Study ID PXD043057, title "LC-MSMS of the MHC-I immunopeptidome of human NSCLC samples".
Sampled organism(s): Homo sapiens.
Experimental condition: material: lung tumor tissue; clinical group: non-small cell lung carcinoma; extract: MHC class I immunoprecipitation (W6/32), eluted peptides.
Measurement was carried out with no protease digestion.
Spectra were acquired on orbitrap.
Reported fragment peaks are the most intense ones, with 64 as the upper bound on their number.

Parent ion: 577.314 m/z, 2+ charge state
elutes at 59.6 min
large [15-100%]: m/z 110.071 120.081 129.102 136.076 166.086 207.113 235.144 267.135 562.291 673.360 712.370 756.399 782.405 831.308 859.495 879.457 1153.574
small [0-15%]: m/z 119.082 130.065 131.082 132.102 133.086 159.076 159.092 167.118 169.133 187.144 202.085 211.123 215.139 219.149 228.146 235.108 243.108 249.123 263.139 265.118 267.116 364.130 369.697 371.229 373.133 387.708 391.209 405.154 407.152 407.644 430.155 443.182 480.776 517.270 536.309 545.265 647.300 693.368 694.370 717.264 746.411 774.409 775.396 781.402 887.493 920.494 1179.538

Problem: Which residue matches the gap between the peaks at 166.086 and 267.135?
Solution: For a gap of 101.049, the match is threonine (T), with residue mass 101.048.

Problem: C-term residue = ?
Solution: Phenylalanine, F.

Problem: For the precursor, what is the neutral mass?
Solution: 1152.613 Da. Working: subtract the proton mass 1.00728 from the m/z, then multiply by 2.

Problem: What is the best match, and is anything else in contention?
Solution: ARMWKTLTF
Confidence: 0.99
Alternative assignments: none found

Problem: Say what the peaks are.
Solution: {"120.081": "imm F", "159.092": "imm W", "166.086": "y(1)+", "228.146": "b(2)+", "249.123": "y(2)-H2O+", "267.135": "y(2)+", "387.708": "b(6)++", "517.270": "a(4)+", "545.265": "b(4)+", "673.360": "b(5)+", "746.411": "a(6)+", "756.399": "b(6)-H2O+", "774.409": "b(6)+", "859.495": "a(7)+", "887.493": "b(7)+"}

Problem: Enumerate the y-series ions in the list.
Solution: y1 and y2.